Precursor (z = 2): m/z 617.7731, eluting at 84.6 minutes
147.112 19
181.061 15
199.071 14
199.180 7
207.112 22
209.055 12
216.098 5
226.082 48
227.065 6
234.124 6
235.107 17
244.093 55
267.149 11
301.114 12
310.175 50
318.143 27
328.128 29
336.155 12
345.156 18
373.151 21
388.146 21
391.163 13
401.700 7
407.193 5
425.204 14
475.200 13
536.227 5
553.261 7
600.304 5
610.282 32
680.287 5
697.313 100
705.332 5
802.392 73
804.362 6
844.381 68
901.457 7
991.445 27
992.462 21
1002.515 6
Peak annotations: 147.112 (y1) | 310.175 (y2) | 425.204 (y3) | 553.261 (y4) | 610.282 (y5) | 697.313 (y6) | 844.381 (y7) | 991.445 (y8) | 244.093 (b2) | 391.163 (b3) | 407.193 (y3-18) | 680.287 (y6-17) | 226.082 (b2-18) | 227.065 (b2-17) | 373.151 (b3-18) | 216.098 (a2) | 207.112 (FS-28 internal) | 235.107 (FS internal) | 301.114 (GQD internal) | 388.146 (SGQD internal)
What it could be:
1. ENFFSGQDYK, probability 0.99
Elemental formula: C56H75N13O19
Calculated monoisotopic mass: 1233.5302 Da
Error: +1.2 ppm
Explained intensity: 65%
Bonds covered: 8 of 9
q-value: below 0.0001
Protein's organism: Bdellovibrio bacteriovorus
Measured neutral mass: 1233.532 Da
Stretches of unproven order: E1-N2

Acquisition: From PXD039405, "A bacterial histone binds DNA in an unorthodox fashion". Recorded for this sample: organism: Bdellovibrio bacteriovorus; material: cells; extract: whole cell extract; method: Q Exactive, HCD, 120 min gradient. Digestion protease: trypsin. The technique used to fragment the peptides was HCD.